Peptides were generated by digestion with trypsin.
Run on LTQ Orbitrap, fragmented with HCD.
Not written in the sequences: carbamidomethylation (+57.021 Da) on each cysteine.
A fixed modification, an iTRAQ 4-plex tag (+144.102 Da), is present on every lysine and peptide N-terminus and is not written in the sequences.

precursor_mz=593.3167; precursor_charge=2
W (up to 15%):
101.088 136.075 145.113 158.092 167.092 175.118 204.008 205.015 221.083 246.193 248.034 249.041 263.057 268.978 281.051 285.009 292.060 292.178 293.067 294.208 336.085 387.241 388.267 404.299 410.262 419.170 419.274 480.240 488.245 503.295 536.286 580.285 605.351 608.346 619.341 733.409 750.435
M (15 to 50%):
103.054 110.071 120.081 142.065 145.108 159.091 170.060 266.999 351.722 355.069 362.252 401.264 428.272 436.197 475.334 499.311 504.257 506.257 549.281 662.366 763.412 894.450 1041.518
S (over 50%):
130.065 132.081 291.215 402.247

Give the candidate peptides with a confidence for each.
FMTILCTR
Confidence in the match: firm

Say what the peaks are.
120.081 = F immonium | 145.108 = whole tag | 158.092 = y1-NH3 | 175.118 = y1 | 292.178 = b1 | 419.170 = y3-NH3 | 436.197 = y3 | 506.257 = b3-H2O | 549.281 = y4 | 619.341 = b4-H2O | 662.366 = y5 | 750.435 = b5 | 763.412 = y6 | 894.450 = y7

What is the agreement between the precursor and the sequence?
The expected m/z is 593.3157, making the error +1.7 ppm.

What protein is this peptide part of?
Annexin A6 (ANXA6, P08133), residues 547 to 554.